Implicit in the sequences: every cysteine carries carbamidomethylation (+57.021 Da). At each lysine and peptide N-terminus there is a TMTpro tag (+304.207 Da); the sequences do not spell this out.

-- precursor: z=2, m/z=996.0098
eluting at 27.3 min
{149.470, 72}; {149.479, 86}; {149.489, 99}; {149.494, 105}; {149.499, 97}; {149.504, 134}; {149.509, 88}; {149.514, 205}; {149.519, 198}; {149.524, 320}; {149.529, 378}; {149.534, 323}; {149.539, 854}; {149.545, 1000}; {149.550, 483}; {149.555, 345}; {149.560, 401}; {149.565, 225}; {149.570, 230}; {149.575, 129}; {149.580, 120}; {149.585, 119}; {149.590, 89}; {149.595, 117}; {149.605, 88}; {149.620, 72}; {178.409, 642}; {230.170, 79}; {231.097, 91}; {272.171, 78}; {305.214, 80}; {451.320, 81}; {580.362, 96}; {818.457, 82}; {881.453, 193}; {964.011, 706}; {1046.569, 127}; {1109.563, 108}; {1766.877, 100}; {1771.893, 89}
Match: M[+15.9949]LTTDLDGEDEK
Est. probability: 60%
Other possibilities: something unlisted 40%
Measured neutral mass: 1990.005 Da
Labelled peaks: 451.320: y_1+, 580.362: y_2+, 881.453: y_5+, 1109.563: y_7+, 818.457: b_5-CH4SO+, 1046.569: b_7-CH4SO+, 964.011: parent-CH4SO++, 305.214: whole tag

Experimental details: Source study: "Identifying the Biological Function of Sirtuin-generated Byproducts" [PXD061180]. Sample from Homo sapiens. The study asks whether O-acetyl-ADP-ribose, a byproduct of sirtuin deacetylation, and related metabolites bind proteins. HCT116 cell lysates were treated with water or each metabolite, heated over a temperature gradient, and the soluble proteome was quantified in one TMTpro multiplex using a proteome integral solubility (PISA) assay. The runs are basic reversed-phase fractions of that single multiplex. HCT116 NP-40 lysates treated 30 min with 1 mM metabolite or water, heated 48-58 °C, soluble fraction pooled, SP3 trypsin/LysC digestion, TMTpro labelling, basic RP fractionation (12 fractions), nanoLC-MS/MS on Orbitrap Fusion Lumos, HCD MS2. Experimental condition: strain: HCT116; material: cell lysate; extract: soluble fraction after 48-58 °C heat gradient; multiplexed treatments: water control, O-acetyl-ADP-ribose, ADP-ribose, nicotinamide, NAD, AMP (1 mM each). Proteins were subjected to digestion with trypsin. The instrument was Orbitrap Fusion Lumos, and the fragmentation method was HCD.